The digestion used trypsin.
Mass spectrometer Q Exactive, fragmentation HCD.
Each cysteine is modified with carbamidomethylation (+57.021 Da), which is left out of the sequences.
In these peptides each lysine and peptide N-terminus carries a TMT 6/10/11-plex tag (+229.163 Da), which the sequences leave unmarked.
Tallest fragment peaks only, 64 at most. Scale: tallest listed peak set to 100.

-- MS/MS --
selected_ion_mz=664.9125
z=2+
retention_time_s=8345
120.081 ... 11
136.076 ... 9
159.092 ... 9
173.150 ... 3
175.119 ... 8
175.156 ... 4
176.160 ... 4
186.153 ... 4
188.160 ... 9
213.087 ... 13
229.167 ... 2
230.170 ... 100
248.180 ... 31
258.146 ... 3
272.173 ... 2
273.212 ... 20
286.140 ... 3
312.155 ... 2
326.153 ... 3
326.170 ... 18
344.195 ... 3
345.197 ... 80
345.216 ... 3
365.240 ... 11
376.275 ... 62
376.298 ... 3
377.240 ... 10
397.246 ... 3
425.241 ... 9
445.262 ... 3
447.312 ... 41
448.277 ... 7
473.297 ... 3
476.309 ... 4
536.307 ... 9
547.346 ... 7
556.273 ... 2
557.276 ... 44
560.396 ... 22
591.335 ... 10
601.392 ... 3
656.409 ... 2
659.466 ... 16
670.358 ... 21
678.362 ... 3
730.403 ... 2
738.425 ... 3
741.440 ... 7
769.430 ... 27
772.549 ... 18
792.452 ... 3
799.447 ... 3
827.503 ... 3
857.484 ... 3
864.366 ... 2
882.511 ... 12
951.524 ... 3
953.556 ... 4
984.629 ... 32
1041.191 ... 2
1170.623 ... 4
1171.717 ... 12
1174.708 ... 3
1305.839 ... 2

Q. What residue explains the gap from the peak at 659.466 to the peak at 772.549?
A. A difference of 113.083 is observed; it matches leucine or isoleucine (L/I), residue mass 113.084.

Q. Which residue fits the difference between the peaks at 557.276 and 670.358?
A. The difference is 113.082, which corresponds to leucine or isoleucine (L/I), residue mass 113.084.

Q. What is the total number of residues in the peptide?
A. Peptide length = 8 residues.

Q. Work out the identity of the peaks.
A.
y1: 376.275
y2: 447.312
y3: 560.396
y4: 659.466
y5: 772.549
y7: 984.629
b1: 345.197
b3: 557.276
b4: 670.358
b5: 769.430
b6: 882.511
b7: 953.556
PN[+0.9840] internal: 213.087
PN[+0.9840]I internal: 326.170
PN[+0.9840]IV internal: 425.241
tag ion: 230.170

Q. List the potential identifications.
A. DPN[+0.9840]IVIAK, very strong

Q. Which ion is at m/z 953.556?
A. The ion b7 gives the peak at m/z 953.556; it corresponds to the first 7 residues (DPNIVIA), charge 1+.

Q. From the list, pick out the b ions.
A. b1, b3, b4, b5, b6 and b7.